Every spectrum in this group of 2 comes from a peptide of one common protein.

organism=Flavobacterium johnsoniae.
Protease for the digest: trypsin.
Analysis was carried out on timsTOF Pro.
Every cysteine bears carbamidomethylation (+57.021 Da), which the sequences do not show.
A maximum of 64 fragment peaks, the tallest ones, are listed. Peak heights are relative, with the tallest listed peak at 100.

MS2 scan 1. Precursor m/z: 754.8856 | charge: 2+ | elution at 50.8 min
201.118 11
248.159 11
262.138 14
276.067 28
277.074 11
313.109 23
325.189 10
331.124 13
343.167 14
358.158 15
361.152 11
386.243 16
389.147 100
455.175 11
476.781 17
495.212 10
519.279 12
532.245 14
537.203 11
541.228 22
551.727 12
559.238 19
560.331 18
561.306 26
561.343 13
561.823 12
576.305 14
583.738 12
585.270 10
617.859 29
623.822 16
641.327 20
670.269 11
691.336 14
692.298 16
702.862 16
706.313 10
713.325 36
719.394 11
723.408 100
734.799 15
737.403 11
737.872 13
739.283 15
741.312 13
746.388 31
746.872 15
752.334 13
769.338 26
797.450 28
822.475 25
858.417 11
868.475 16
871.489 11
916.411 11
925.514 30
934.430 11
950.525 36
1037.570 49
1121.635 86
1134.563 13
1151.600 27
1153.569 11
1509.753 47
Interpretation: N(deam)LENSQVYNVVTK
Chance of being right: 0.98
Assignments:
- y2, 248.159
- internal ENS, 331.124
- b3, 358.158
- b4-NH3, 455.175
- y9++, 519.279
- b5-H2O, 541.228
- b5, 559.238
- y5, 560.331
- y10++, 576.305
- b6-NH3, 670.269
- y6, 723.408
- b7-NH3, 769.338
- y7, 822.475
- y8, 950.525
- y9, 1037.570
- y10-NH3, 1134.563
- y10, 1151.600

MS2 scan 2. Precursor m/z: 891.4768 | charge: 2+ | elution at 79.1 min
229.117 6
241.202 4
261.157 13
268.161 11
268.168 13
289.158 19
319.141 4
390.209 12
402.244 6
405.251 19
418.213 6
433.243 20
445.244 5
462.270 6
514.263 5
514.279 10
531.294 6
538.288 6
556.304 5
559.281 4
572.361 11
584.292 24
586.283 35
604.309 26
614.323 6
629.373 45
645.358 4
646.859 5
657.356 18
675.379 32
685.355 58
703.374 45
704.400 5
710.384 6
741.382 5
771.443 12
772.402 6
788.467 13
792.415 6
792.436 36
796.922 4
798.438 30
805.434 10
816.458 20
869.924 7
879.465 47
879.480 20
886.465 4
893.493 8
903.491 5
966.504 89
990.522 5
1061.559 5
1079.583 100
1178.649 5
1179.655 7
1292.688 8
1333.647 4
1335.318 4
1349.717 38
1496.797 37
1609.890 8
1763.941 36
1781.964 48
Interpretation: ATLFGNVLSSYGGLINR
Chance of being right: 0.99
Assignments:
- internal LF, 261.157
- b3-H2O, 268.168
- y2, 289.158
- internal FGN, 319.141
- y3, 402.244
- a4, 405.251
- b4, 433.243
- y10-H2O++, 531.294
- b6, 604.309
- y6, 629.373
- y12++, 646.859
- a7, 675.379
- b7-H2O, 685.355
- b7, 703.374
- a8, 788.467
- y7, 792.436
- y15-NH3++, 796.922
- b8-H2O, 798.438
- y15++, 805.434
- b8, 816.458
- y8, 879.465
- b9-NH3, 886.465
- b9, 903.491
- y9, 966.504
- b10, 990.522
- y10-H2O, 1061.559
- y10, 1079.583
- y11, 1178.649
- y12, 1292.688
- y13, 1349.717
- y14, 1496.797

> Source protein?
Iron complex outermembrane recepter protein (SAMN05444388_11291, A0A1M5TY00).

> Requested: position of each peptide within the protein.
NLENSQVYNVVTK (137-149), ATLFGNVLSSYGGLINR (226-242).

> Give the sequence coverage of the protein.
The coverage comes to 30 of 795 residues, or 4%.